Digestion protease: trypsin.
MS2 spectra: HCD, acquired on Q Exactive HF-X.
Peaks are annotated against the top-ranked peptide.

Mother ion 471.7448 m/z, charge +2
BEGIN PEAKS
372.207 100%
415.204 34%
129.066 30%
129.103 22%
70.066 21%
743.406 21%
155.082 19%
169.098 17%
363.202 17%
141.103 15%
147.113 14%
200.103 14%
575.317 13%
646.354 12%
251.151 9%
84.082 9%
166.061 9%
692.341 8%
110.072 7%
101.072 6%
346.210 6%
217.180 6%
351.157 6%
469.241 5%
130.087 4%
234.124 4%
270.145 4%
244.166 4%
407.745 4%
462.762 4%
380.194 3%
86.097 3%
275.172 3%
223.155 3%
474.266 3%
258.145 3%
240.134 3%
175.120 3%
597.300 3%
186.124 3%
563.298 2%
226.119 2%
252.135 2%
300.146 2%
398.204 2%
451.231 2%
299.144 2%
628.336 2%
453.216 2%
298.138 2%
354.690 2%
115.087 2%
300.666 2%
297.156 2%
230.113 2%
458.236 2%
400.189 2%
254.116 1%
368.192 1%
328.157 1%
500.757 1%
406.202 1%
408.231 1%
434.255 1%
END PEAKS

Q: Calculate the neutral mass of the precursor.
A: A neutral mass of 941.475 Da follows from (m/z − 1.00728) × 2.

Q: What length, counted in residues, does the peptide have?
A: 7 residues long.

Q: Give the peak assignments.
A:
84.08	imm(K-NH3)
86.10	imm(L/I)
110.07	imm(H)
129.10	y1-H2O
130.09	y1-NH3
147.11	y1
223.16	a2
251.15	b2
380.19	b3
406.20	y6-H2O++
415.20	y6++
434.26	y3
563.30	y4
692.34	y5

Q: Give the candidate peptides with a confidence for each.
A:
- IHEERMK (high)
Likely co-fragmented peptide: AGAPATQAQK, 2+, precursor 471.75. Ions: b2 129.07, b3 200.10, y2 275.17, b4 297.16, y3 346.21, b5 368.19, b6 469.24, y4 474.27, y5 575.32, b7 597.30, y6 646.35, y7 743.41